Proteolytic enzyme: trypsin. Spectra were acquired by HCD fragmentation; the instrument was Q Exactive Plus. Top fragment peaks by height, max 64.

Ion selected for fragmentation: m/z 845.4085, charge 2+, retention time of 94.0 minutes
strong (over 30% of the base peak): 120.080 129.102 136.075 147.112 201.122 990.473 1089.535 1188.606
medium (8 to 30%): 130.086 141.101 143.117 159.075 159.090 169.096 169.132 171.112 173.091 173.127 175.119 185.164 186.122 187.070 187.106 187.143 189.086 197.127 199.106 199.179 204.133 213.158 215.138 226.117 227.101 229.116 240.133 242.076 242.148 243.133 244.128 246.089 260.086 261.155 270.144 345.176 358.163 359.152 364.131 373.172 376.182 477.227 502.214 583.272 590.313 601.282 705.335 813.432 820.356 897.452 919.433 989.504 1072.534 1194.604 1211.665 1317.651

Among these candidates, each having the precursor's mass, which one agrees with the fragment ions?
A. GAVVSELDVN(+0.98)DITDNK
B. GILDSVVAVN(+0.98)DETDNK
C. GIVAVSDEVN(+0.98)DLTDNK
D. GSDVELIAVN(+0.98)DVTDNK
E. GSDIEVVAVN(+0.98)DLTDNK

E, which is GSDIEVVAVN(+0.98)DLTDNK. b and y ions matched to peaks: 8 for A, 5 for B, 9 for C, 8 for D and 16 for E.

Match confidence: firm
Fragment ions:
147.112	y1
261.155	y2
376.182	y3
477.227	y4
590.313	y5
705.335	y6
820.356	y7
919.433	y8
990.473	y9
1089.535	y10
1188.606	y11
1317.651	y12
260.086	b3
373.172	b4
502.214	b5
601.282	b6
129.102	y1-H2O
130.086	y1-NH3
244.128	y2-NH3
359.152	y3-NH3
242.076	b3-H2O
583.272	b6-H2O
345.176	a4